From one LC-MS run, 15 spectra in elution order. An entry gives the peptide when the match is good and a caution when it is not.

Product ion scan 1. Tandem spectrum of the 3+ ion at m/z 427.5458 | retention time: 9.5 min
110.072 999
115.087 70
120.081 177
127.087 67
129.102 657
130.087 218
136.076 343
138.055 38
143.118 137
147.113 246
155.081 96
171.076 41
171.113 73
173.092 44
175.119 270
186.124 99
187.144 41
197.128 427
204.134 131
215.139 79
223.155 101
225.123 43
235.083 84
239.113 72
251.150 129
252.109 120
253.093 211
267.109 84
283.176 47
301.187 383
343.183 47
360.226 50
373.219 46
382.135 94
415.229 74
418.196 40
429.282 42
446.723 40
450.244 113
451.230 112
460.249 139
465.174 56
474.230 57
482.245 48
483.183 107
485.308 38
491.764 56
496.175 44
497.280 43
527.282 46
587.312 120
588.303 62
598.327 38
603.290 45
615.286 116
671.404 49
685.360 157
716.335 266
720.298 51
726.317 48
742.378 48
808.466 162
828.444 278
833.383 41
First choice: DHETLSTHNVK (0.99)
Marked peaks:
110.072	H immonium
129.102	y1-H2O
147.113	y1
130.087	y1-NH3
253.093	b2
685.360	y6
450.244	y8++
483.183	b4
382.135	b3
235.083	b2-H2O
465.174	b4-H2O
360.226	y3
343.183	y6++
497.280	y4
598.327	y5
Another precursor seems to contribute: ELDNHEIKPGK (3+), giving y2 204.134, y3 301.187, y4 429.282, y6 671.404, y7 808.466

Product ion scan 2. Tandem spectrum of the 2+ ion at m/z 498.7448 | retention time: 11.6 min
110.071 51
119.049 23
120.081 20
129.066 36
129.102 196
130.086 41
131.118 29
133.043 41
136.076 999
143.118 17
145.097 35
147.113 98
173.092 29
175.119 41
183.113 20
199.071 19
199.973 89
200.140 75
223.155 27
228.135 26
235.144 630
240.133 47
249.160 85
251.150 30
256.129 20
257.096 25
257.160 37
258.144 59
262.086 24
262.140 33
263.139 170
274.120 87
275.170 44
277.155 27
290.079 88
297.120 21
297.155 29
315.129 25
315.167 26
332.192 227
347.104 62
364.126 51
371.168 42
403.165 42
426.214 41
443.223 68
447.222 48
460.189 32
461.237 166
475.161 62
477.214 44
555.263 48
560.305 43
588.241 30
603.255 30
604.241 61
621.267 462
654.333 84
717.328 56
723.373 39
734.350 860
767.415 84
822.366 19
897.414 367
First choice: VYLC[+57.0215]EGQK (0.99)
Marked peaks:
136.076	Y immonium
734.350	y6
235.144	a2
621.267	y5
897.414	y7
332.192	y3
129.102	y1-H2O
263.139	b2
461.237	y4
147.113	y1
290.079	internal C[+57.0215]E
274.120	internal LC[+57.0215]
249.160	internal YL-CO
443.223	y4-H2O
475.161	internal C[+57.0215]EGQ
347.104	internal C[+57.0215]EG
604.241	y5-NH3
258.144	y2-NH3
717.328	y6-NH3
275.170	y2
403.165	internal LC[+57.0215]E
133.043	C(cam) immonium
130.086	y1-NH3
257.160	y2-H2O
460.189	internal LC[+57.0215]EG
603.255	y5-H2O
277.155	internal YL
315.167	y3-NH3
315.129	internal EGQ
262.086	internal C[+57.0215]E-CO
297.120	internal EGQ-H2O

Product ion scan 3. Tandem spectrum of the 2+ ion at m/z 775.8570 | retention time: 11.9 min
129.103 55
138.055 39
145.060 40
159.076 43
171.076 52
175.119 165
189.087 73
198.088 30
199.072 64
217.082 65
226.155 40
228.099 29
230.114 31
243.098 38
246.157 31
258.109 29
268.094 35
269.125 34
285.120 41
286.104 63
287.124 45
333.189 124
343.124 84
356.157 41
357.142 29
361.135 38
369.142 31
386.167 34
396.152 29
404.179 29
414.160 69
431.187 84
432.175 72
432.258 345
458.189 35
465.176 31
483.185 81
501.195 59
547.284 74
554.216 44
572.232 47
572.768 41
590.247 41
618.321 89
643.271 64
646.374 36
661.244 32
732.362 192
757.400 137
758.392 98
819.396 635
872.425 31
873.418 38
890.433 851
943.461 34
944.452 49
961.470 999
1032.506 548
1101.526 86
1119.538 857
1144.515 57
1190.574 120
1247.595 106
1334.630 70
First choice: DTSGASAAASNADVSAR (0.99)
Marked peaks:
961.470	y10
1119.538	y12
890.433	y9
819.396	y8
1032.506	y11
432.258	y4
732.362	y7
175.119	y1
333.189	y3
1190.574	y13
1247.595	y14
618.321	y6
1101.526	y12-H2O
343.124	b4-H2O
547.284	y5
189.087	a2
432.175	b5
1334.630	y15
414.160	b5-H2O
217.082	b2
199.072	b2-H2O
643.271	b8-H2O
286.104	b3-H2O
501.195	b6-H2O
944.452	y10-NH3
572.232	b7-H2O
159.076	internal AS
590.247	b7
145.060	internal SG
361.135	b4
943.461	y10-H2O
230.114	internal ASA
872.425	y9-H2O
246.157	y2
404.179	a5

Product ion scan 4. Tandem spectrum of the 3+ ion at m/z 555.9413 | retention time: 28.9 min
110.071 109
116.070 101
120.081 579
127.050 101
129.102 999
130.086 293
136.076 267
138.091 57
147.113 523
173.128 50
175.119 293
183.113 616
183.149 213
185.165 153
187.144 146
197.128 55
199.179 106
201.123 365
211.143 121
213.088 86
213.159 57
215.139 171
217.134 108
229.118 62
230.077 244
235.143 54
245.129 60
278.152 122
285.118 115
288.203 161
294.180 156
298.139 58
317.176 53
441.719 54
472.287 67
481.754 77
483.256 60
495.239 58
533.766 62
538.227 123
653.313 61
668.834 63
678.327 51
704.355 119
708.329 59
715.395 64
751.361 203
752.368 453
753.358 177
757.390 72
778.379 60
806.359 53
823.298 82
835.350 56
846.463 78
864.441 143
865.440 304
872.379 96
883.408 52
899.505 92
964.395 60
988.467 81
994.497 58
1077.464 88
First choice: GNSALEEGRYEEAIK (0.90)
Marked peaks:
129.102	y1-H2O
147.113	y1
752.368	y6
130.086	y1-NH3
136.076	Y immonium
751.361	b14-H2O++
704.355	y12++
668.834	y11++
483.256	y8++

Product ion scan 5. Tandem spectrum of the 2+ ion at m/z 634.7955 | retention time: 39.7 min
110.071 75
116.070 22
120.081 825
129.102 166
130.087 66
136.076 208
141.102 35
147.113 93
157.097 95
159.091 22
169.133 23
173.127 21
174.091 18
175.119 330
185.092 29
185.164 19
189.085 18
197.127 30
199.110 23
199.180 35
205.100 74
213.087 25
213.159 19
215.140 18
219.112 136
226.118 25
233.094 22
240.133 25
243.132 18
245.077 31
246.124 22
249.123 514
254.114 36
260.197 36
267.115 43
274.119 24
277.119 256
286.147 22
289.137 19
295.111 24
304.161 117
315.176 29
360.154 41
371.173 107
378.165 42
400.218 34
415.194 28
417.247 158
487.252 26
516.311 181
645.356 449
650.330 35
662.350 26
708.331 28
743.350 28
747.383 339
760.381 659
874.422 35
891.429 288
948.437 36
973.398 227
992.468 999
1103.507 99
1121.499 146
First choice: FETMDEVIER (0.99)
Marked peaks:
992.468	y8
120.081	F immonium
760.381	y6
249.123	a2
645.356	y5
175.119	y1
891.429	y7
277.119	b2
516.311	y4
417.247	y3
1121.499	y9
304.161	y2
1103.507	y9-H2O
205.100	internal TM-CO
378.165	b3
360.154	b3-H2O
400.218	y3-NH3
245.077	internal DE
743.350	y6-NH3
233.094	internal TM
286.147	y2-H2O
185.164	internal VI-CO
213.159	internal VI
243.132	internal IE
215.140	internal IE-CO

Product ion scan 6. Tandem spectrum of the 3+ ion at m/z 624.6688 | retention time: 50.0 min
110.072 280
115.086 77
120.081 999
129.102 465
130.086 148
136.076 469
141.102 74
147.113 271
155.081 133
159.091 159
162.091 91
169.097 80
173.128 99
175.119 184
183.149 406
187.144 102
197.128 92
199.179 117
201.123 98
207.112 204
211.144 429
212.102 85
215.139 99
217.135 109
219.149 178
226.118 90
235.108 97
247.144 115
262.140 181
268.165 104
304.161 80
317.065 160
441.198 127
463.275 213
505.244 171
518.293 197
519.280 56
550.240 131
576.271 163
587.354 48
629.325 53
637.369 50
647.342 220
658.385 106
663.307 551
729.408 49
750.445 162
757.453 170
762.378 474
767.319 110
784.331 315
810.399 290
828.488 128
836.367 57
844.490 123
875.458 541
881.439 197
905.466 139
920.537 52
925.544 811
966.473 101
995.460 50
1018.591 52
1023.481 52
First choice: FVIKPTSAFAYEGQSVK (0.90)
Marked peaks:
120.081	F immonium
136.076	Y immonium
129.102	y1-H2O
810.399	y7
147.113	y1
647.342	y6
518.293	y5
881.439	y8
219.149	a2
130.086	y1-NH3
844.490	b8
247.144	b2
629.325	y6-H2O
Another precursor seems to contribute: FSPNHSNPIIVSAGWDK (3+), giving b2 235.108, y2 262.140, y4 505.244, y6 663.307, y7 762.378, y8 875.458

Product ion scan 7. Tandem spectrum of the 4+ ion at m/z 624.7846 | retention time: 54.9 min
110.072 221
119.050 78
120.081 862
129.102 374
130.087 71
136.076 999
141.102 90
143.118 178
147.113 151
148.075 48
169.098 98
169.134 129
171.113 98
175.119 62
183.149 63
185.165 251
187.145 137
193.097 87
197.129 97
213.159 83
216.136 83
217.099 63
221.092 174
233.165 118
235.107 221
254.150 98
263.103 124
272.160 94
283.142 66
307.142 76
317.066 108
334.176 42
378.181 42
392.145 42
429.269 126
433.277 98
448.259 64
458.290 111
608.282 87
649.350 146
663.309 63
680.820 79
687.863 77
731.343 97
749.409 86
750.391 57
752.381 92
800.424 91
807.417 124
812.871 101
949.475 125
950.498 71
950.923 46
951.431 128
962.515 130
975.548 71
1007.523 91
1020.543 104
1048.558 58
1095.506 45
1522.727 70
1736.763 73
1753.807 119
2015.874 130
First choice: YGLFDFEYTHQC[+57.0215]QGTSEASKK (0.99)
Marked peaks:
136.076	Y immonium
120.081	F immonium
129.102	y1-H2O
110.072	H immonium
235.107	internal FD-CO
143.118	internal GL-CO
221.092	b2
147.113	y1
649.350	y6
2015.874	y17
807.417	y8
263.103	internal FD
812.871	y14++
171.113	internal GL
433.277	y4
731.343	y13++
193.097	a2
216.136	internal SK
680.820	y12++
1736.763	y15-NH3
130.087	y1-NH3
750.391	y7
950.923	y16++
1095.506	y10
392.145	internal DFE
334.176	b3

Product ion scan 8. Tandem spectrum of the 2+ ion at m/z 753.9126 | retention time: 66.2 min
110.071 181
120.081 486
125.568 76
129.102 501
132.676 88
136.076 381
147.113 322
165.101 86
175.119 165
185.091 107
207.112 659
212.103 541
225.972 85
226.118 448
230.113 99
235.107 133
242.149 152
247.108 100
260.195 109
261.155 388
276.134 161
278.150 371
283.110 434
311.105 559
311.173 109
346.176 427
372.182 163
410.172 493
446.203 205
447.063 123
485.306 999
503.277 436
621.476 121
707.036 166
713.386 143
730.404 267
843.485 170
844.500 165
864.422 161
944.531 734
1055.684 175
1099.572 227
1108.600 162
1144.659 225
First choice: SFQTVTIQVLENK (0.99)
Marked peaks:
944.531	y8
207.112	a2
129.102	y1-H2O
120.081	F immonium
503.277	y4
261.155	y2
147.113	y1
730.404	y6
1144.659	y10
446.203	b4-H2O
843.485	y7
372.182	y3-H2O
713.386	y6-NH3
235.107	b2

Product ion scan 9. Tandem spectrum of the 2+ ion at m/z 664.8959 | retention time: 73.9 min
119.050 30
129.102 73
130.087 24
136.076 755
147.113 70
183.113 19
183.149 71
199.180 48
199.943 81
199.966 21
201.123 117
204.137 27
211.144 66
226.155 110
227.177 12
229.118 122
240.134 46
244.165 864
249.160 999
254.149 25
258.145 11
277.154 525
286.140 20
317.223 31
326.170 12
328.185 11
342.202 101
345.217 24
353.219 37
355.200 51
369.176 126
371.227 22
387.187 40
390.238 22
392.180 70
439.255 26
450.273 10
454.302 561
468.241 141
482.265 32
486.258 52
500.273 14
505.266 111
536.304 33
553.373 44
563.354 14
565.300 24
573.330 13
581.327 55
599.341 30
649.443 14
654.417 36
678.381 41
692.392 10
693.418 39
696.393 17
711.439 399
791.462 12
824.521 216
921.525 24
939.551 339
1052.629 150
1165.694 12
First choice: YLIDIGTVPIPK (0.99)
Marked peaks:
249.160	a2
244.165	y2
136.076	Y immonium
454.302	y4
277.154	b2
711.439	y7
939.551	y9
824.521	y8
1052.629	y10
229.118	internal ID
201.123	internal TV
505.266	b4
226.155	y2-H2O
342.202	internal LID
129.102	y1-H2O
183.149	internal PI-CO
147.113	y1
211.144	internal PI
355.200	internal GTVP
199.180	internal LI-CO
240.134	internal GTV-H2O
553.373	y5
387.187	internal DIGT
654.417	y6
130.087	y1-NH3
390.238	b3
371.227	internal IGTV
286.140	internal DIG
183.113	internal TV-H2O
227.177	internal LI
258.145	internal GTV

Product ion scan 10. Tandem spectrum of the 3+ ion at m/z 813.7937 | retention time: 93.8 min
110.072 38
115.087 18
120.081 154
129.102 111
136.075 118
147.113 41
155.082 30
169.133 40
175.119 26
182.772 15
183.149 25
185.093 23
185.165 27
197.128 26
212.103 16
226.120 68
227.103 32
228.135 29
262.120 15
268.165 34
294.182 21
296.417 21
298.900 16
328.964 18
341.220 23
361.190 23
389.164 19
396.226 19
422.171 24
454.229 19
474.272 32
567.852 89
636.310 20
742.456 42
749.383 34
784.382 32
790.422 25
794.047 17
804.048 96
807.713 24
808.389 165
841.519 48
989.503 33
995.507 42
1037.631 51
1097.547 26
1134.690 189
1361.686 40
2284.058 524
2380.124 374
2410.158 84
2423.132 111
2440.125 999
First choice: VFNLITSSSVQEPPVVLVQNLR (0.90)
Marked peaks:
1134.690	y10
120.081	F immonium
567.852	y10++
1037.631	y9
841.519	y7
742.456	y6
474.272	b4
175.119	y1
361.190	b3

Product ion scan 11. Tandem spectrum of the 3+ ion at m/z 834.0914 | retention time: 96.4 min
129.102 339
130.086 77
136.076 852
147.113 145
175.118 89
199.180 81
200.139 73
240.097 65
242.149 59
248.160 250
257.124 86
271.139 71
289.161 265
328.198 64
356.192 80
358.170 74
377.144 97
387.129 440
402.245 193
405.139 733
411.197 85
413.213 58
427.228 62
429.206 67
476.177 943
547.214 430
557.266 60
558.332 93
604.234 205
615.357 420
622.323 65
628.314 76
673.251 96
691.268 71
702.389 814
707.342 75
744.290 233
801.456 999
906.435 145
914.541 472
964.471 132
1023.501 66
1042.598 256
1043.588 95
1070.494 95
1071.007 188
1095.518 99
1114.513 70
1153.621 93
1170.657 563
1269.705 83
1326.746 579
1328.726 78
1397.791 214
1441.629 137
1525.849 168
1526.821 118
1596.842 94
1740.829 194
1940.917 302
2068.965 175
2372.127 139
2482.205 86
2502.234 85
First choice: KAQQELEEAEERADLAEQAITK (0.90)
Marked peaks:
129.102	y1-H2O
1940.917	b17
248.160	y2
1740.829	b15
2068.965	b18
906.435	b16++
147.113	y1
2372.127	y21
1070.494	b19++
130.086	y1-NH3
200.139	b2
328.198	b3

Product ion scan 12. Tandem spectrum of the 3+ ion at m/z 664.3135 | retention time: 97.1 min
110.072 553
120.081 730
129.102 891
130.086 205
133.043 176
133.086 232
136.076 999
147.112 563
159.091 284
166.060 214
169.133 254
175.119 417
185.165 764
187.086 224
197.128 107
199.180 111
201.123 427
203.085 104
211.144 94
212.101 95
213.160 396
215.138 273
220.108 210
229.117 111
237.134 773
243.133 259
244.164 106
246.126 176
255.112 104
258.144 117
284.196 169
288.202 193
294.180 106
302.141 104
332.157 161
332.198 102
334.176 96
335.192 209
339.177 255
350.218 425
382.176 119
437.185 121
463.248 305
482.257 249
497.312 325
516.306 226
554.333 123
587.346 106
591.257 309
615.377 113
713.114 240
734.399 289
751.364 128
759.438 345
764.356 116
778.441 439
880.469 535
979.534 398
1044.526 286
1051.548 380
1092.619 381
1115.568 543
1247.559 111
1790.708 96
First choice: NMEQLKELDDAIEDAEK (0.60); else something unlisted (0.40)
Marked peaks:
129.102	y1-H2O
147.112	y1
591.257	y5
130.086	y1-NH3
258.144	y2-H2O
1247.559	y11

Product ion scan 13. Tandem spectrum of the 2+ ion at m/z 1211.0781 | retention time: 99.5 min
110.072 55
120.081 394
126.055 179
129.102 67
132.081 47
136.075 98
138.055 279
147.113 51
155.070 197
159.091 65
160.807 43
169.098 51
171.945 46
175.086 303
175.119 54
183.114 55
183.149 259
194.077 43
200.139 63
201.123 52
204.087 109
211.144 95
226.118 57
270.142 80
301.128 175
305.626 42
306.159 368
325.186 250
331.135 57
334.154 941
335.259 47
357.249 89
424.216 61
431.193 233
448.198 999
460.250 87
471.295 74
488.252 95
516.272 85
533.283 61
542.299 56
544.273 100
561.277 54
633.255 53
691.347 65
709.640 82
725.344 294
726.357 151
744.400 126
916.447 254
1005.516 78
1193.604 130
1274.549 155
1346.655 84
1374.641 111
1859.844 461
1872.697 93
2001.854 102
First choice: FWNIPLNYVNEDGDWSNPIK (0.90)
Marked peaks:
448.198	b3
334.154	b2
120.081	F immonium
306.159	a2
183.149	internal IP-CO
916.447	y8
325.186	internal NIP
301.128	internal WN
1274.549	y11
744.400	y6
136.075	Y immonium
488.252	internal PLNY
211.144	internal IP
357.249	y3
471.295	y4
129.102	y1-H2O
159.091	W immonium
533.283	a4
561.277	b4
147.113	y1

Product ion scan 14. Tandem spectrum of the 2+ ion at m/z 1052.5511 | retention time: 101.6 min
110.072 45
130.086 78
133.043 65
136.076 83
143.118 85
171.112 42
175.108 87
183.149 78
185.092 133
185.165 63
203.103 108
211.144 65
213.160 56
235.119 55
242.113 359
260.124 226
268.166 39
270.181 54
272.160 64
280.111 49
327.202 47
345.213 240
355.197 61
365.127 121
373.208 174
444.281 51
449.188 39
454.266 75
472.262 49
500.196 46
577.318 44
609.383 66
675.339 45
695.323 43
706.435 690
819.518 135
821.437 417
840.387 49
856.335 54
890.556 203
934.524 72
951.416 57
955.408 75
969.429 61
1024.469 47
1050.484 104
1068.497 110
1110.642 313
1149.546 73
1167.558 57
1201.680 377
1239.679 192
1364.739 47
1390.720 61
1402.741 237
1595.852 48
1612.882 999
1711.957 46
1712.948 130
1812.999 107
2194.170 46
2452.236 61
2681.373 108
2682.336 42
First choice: LVC[+57.0215]FGYYPGIIPFSETLK (0.90)
Marked peaks:
821.437	y7
1201.680	y11
136.076	Y immonium
130.086	y1-NH3
934.524	y8
133.043	C(cam) immonium
185.165	a2
213.160	b2
1364.739	y12
577.318	y5
Another precursor seems to contribute: TTGIVLDSGDGVSHTVPIYEGYALPHAILR (3+), giving b2 203.103, b3 260.124, b4 373.208, y5 609.383, y6 706.435, y7 819.518, y8 890.556, y10 1110.642, y11 1239.679, y12 1402.741, y14 1612.882, y15 1711.957, y16 1812.999

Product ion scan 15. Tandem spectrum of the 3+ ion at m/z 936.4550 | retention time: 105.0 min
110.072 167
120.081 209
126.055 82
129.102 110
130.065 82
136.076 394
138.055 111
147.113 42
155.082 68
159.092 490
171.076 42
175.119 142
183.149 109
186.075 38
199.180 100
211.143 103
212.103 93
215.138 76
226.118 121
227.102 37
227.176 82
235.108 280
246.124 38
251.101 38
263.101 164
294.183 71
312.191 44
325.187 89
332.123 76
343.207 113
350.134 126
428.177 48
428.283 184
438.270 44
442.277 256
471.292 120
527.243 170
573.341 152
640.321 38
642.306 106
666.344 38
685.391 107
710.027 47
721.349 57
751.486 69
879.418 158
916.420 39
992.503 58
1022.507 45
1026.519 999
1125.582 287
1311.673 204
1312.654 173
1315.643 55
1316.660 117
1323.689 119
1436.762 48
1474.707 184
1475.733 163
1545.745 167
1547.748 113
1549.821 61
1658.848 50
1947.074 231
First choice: DFSWSPTDNVLAYWVPEDKDVPAR (0.90)
Marked peaks:
1026.519	y9
159.092	W immonium
136.076	Y immonium
1125.582	y10
235.108	a2
442.277	y4
120.081	F immonium
1311.673	y11
1474.707	y12
527.243	internal PTDNV
1545.745	y13
263.101	b2
175.119	y1
350.134	b3
343.207	y3
685.391	y6
332.123	b3-H2O
1658.848	y14
428.177	internal PTDN
227.102	internal PE

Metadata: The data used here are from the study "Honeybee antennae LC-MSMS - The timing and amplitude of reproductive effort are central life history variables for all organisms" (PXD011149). The specimen is from Apis mellifera. The study asks why honey bees selected for royal jelly production raise far more queens, focusing on sensory differences in nurse bees. Antennal proteomes of nurse bees from unselected Italian bees and royal jelly bees (3 colonies each) were compared by label-free quantification. Enzyme: trypsin. MS instrument: Q Exactive.